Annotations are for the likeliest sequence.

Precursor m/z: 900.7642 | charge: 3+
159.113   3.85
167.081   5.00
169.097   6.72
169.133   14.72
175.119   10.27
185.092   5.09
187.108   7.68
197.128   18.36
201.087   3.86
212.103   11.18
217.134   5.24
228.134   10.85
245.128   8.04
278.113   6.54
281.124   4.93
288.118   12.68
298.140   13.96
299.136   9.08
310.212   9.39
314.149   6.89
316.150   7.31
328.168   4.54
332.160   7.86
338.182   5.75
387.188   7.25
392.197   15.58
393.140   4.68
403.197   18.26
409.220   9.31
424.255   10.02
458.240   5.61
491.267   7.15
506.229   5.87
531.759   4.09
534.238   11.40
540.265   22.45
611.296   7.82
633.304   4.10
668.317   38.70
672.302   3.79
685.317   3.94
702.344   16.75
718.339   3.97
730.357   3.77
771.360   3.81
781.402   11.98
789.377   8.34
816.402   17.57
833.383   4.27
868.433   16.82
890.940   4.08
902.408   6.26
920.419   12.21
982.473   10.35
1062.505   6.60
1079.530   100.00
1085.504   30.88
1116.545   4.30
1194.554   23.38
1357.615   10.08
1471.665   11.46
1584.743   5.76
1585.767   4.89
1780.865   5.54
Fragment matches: 175.119 = y1; 338.182 = y2; 409.220 = y3; 540.265 = y4; 611.296 = y5; 668.317 = y6; 781.402 = y7; 868.433 = y8; 982.473 = y9; 1079.530 = y10; 1194.554 = y11; 1357.615 = y12; 1471.665 = y13; 1584.743 = y14; 1780.865 = y16; 890.940 = y16^2+; 187.108 = b2; 316.150 = b3; 387.188 = b4; 718.339 = b7; 789.377 = b8; 920.419 = b9; 1116.545 = b11; 392.197 = y3-NH3; 1062.505 = y10-NH3; 531.759 = y10-NH3^2+; 169.097 = b2-H2O; 298.140 = b3-H2O; 771.360 = b8-H2O; 902.408 = b9-H2O; 159.113 = a2; 167.081 = int PS-H2O; 169.133 = int PV-CO; 185.092 = int PS; 197.128 = int PV; 201.087 = int EA; 212.103 = int PN; 228.134 = int LN; 278.113 = int NY; 281.124 = int PNS-H2O; 288.118 = int SEA; 299.136 = int PNS; 310.212 = int PVL; 314.149 = int PSF-H2O; 328.168 = int MPV; 332.160 = int PSF; 393.140 = int NYD; 403.197 = int APSF; 424.255 = int PVLN; 534.238 = int PSFAM; 702.344 = int PVLNYD
Peptide call: VSEAPSFAMPVLNYDPNSLGAMAYR
Match probability: 0.99
Next best: n/a
Modified residues: none
Theoretical neutral mass: 2699.2724 Da
Share of listed intensity explained: 85%
Protein match: Chromosome partitioning protein ParA (parA, Q5LWF1)
Residues: 228-252
Organism: Ruegeria pomeroyi
Precursor neutral mass: 2699.271 Da

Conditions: The study covers Alteromonas macleodii and Ruegeria pomeroyi DSS-3. Recorded for this sample: strain: DSS-3; material: cells; medium: glucose + acetate. The protease used was trypsin. The mass spectrometer used for acquisition was Orbitrap Fusion.